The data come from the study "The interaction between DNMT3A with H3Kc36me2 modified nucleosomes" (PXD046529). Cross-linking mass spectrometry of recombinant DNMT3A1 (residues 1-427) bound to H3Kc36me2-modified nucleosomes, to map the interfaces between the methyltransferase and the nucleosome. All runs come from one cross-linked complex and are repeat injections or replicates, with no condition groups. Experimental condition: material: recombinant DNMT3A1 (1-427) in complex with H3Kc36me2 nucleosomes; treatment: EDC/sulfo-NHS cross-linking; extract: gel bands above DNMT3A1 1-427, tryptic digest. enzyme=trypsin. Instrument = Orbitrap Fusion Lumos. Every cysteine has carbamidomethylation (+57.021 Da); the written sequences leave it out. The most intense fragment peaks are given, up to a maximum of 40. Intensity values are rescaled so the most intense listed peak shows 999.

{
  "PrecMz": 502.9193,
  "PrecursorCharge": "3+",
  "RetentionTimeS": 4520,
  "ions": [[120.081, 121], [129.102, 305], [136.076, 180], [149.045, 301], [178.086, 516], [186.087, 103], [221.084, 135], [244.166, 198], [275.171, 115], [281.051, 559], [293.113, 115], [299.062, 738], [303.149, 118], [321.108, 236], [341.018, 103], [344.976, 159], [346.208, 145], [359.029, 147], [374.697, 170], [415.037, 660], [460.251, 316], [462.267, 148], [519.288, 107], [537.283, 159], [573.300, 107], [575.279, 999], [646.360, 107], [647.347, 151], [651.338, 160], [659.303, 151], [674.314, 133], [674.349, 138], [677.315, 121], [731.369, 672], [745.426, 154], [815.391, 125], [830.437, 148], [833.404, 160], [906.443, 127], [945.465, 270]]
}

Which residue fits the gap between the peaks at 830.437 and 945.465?
Observed difference: 115.028. Matching residue: aspartate (D). Residue mass: 115.027.

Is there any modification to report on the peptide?
Yes. Mods: acetylation on the N-terminus.

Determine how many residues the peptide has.
14 residues in total.

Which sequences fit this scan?
1) [Acetyl]-YDIKDVGVDNAGAK | 0.90

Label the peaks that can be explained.
129.102 (y1-H2O), 136.076 (imm(Y)), 178.086 (a1), 186.087 (internal-NA), 275.171 (y3), 293.113 (a2), 321.108 (b2), 346.208 (y4), 460.251 (y5), 537.283 (y11(2+)), 575.279 (y6), 651.338 (y13(2+)), 659.303 (b5-H2O), 674.349 (y7), 677.315 (b5), 731.369 (y8), 815.391 (b7-H2O), 830.437 (y9), 833.404 (b7), 945.465 (y10)

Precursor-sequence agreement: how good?
We calculate m/z 502.9193, so the error is -0.1 ppm.

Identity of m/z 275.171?
Ion y3 is the peak at m/z 275.171: the last 3 residues (GAK), charge 1+.